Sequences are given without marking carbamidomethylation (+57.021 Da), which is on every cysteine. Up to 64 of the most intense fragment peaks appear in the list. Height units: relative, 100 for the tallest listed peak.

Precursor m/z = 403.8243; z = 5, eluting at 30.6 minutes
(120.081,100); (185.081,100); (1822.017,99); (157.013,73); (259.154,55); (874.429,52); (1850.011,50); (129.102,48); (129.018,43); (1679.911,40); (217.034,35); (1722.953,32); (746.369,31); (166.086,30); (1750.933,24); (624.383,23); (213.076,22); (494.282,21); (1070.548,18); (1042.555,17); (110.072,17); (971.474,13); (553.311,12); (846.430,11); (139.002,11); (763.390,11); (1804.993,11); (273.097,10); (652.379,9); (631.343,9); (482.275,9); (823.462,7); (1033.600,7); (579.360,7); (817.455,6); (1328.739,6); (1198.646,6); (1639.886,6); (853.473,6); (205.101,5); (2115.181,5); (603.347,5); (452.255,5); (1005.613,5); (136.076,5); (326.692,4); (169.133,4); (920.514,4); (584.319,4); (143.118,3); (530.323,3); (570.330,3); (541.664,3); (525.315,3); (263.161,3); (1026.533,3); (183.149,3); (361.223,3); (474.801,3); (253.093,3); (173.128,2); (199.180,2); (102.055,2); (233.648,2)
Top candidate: SRIHHDQPVKPLDRAVF
Est. probability: 0.99
Alternatives: none
Molecular formula: C90H143N29O24
Calculated mass: 2014.0861 Da
Share of listed intensity explained: 52%
Cleavages seen: 10 of 16
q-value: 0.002
Measured neutral mass: 2014.085 Da
Residues the ladder does not order: S1-H4, P11-R14
Matched peaks: F immonium at 120.08 | a(16) at 1822.02 | b(7) at 874.43 | b(16) at 1850.01 | b(14) at 1679.91 | a(15) at 1722.95 | b(6) at 746.37 | y(1) at 166.09 | b(15) at 1750.93 | b(4) at 494.28 | b(9) at 1070.55 | a(9) at 1042.56 | H immonium at 110.07 | b(8) at 971.47 | internal PLDRA at 553.31 | a(7) at 846.43 | internal PLDRAV at 652.38 | b(5) at 631.34 | internal PLDR at 482.28 | y(7) at 817.46 | b(10) at 1198.65 | a(5) at 603.35 | b(15)(3+) at 584.32

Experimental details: This sample is of Mus musculus origin. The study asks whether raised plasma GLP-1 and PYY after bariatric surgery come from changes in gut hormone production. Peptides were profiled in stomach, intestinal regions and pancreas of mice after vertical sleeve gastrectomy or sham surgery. Conditions of this sample: extract: 80% acetonitrile supernatant, HLB solid phase extraction, reduced and alkylated peptides. Digestion: none; peptides measured without protease treatment. The spectra were recorded on Q Exactive.